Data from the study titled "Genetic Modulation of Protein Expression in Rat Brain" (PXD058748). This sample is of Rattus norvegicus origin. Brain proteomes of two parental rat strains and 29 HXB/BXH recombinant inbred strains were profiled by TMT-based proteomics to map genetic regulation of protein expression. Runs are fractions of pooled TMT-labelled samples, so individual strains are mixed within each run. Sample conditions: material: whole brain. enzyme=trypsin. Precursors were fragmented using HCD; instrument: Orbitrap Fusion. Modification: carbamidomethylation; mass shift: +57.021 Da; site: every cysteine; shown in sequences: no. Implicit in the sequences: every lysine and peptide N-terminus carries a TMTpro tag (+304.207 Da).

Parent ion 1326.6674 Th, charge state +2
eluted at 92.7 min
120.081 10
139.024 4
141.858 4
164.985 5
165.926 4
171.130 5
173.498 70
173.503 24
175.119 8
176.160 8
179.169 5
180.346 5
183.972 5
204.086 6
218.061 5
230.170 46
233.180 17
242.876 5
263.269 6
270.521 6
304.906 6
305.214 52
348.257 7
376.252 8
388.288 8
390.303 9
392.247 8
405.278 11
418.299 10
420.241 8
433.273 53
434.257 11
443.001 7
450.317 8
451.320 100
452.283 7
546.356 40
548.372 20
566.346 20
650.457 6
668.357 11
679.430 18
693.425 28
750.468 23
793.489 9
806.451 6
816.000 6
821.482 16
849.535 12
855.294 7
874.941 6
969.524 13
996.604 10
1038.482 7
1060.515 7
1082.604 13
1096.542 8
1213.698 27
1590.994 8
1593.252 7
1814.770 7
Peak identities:
immonium F	120.081
whole tag	305.214
a1	405.278
b1	433.273
y1	451.320
b2	546.356
y2	566.346
y3	679.430
b3	693.425
y4	750.468
a4	793.489
b4	821.482
y5	849.535
y6	996.604
b6	1096.542
Interpretation: QLFQCDEDCGVFVALDK
Confidence: secure, 99%
Mass error: -0.7 ppm; Intensity explained: 46%; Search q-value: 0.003; Residues whose order the peaks leave open: C5-D6, E7-V11